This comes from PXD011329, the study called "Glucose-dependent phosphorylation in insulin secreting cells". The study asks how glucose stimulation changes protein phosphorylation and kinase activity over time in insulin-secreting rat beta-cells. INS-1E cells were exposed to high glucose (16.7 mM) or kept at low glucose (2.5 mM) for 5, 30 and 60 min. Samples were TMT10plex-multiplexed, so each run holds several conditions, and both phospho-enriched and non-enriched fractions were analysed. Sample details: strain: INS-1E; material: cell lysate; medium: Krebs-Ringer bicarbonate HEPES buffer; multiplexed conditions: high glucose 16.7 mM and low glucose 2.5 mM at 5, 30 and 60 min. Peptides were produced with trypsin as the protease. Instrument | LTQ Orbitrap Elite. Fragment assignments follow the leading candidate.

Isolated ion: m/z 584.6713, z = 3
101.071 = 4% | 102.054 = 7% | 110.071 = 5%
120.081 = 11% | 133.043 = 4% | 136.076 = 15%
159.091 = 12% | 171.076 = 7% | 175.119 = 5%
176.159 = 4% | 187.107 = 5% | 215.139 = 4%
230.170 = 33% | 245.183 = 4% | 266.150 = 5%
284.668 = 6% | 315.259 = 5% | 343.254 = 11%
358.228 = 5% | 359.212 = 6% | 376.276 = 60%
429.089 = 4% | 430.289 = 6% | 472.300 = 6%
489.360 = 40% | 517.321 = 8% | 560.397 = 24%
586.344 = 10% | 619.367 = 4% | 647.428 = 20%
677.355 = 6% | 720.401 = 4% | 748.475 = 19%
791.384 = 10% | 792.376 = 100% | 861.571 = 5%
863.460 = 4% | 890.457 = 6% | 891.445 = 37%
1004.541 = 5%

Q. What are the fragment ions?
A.
- y1 +K[TMT6plex], 376.276
- y2 +I, 489.360
- y2^2, 245.183
- y3 +A, 560.397
- y4 +S, 647.428
- y5 +T, 748.475
- y6 +L, 861.571
- b1 +[TMT6plex]-L, 343.254
- b2 +S, 430.289
- b3 +S, 517.321
- b4 +C[Carbamidomethyl], 677.355
- b5 +D, 792.376
- b6 +V, 891.445
- b7 +L, 1004.541
- y7-NH3^2, 472.300
- a1, 315.259
- internal LT, 215.139
- immonium C(cam), 133.043
- whole tag, 230.170

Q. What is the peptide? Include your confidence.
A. [TMT6plex]-LSSC[Carbamidomethyl]DVLTSAIK[TMT6plex] 99%

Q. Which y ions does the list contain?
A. y1, y2, y3, y4, y5 and y6.

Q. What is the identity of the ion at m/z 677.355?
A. The ion b4 gives the peak at m/z 677.355; it corresponds to the first 4 residues (LSSC), charge 1+.